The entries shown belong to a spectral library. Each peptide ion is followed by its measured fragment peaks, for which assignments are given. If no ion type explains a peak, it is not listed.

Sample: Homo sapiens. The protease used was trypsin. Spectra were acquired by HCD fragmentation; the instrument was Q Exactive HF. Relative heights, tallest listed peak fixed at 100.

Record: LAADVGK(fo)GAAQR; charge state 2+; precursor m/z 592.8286
* <84.045, 25> imm Q-NH3
* <86.097, 100> imm L/I
* <101.072, 20> imm Q
* <157.134, 24> a2
* <175.120, 43> y1
* <185.129, 35> b2
* <256.164, 6> b3
* <357.177, 6> int. AADV
* <371.192, 15> b4
* <502.277, 19> y5
* <584.300, 8> prec-NH3^2+
* <658.374, 9> y6
* <715.386, 49> y7
* <814.460, 17> y8
* <929.475, 16> y9
* <1000.520, 16> y10
Est. probability: 90%